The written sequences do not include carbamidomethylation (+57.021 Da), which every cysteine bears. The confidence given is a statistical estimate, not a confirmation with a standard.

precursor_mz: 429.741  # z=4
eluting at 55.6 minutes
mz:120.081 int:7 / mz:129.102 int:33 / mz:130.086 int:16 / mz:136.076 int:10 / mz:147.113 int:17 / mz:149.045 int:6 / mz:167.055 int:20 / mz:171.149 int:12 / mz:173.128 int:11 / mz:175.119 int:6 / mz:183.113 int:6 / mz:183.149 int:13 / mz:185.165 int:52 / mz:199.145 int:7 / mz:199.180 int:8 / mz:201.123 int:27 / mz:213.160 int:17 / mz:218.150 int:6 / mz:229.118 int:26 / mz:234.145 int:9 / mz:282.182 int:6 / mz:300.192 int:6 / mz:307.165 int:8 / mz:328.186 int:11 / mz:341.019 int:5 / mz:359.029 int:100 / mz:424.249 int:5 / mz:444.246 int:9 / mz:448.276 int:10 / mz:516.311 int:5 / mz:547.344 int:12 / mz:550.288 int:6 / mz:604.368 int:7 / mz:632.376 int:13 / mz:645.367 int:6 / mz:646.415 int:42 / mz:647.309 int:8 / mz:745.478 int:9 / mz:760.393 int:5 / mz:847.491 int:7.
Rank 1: VEVVEEALDKSELKK
Posterior probability: 90%
PTMs: none; Chemical formula: C75H130N18O27; Explained intensity: 29%; Bonds covered: 6 of 14; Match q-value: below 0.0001; Protein match: Uncharacterized protein (A0A3Q7F6H5); Location: 452-466; Organism: Solanum lycopersicum; Neutral mass: 1714.935 Da; Stretches of unproven order: V1-E2, V4-E6, A7-L8, D9-K10, S11-K14
Peaks accounted for: 129.102 = y(1)-18, 130.086 = y(1)-17, 147.113 = y(1), 201.123 = a(2), 229.118 = b(2), 300.192 = a(3), 328.186 = b(3), 424.249 = y(7)^2, 444.246 = internal-LDKS, 516.311 = y(9)^2, 604.368 = y(5), 847.491 = y(7)
Likely also present: LVVVTLSK, 2+, precursor 429.79. Ions: 213.160 = b(2), 234.145 = y(2), 448.276 = y(4), 547.344 = y(5), 646.415 = y(6), 745.478 = y(7)

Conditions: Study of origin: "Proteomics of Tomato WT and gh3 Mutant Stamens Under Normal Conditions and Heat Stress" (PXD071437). Species: Solanum lycopersicum. Proteomes of tomato Micro-Tom wild type and gh3 mutant stamens are compared. Stamens from 10 mm buds were sampled under normal conditions and after 5 days of heat stress. The design tests genotype and heat effects. The sample: strain: Micro-Tom; material: stamens from 10 mm floral buds. Digested with trypsin. Recorded on Q Exactive.